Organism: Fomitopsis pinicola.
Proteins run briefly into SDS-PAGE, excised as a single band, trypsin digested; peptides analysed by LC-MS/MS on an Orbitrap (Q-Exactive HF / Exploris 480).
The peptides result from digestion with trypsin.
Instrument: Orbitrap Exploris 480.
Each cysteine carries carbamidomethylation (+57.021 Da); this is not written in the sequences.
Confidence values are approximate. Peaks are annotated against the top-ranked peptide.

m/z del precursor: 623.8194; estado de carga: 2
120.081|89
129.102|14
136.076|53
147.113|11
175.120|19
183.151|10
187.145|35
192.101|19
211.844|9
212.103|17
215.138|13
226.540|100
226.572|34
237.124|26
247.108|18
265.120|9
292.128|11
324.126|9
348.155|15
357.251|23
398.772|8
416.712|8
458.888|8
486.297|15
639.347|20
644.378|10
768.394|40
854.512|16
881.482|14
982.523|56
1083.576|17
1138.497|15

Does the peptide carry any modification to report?
No, there is none to report.

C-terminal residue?
R (arginine).

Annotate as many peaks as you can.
{"y1 +R": 175.120, "y5": 639.347, "y6 +E": 768.394, "y7 +I": 881.482, "y8 +T": 982.523, "y9 +T": 1083.576, "b2 +YT": 265.120, "b2-H2O": 247.108, "b3-H2O": 348.155, "a2": 237.124, "immonium Y": 136.076}

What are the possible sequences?
YTTIEYTLSR, 99%

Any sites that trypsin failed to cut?
No.

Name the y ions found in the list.
y1, y5, y6, y7, y8 and y9.

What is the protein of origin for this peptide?
Protein transport protein SEC23 (DAEQUDRAFT_768158, A0A165MX54, Daedalea quercina), residues 109 to 118; the same sequence is also encoded elsewhere (other genes: 1).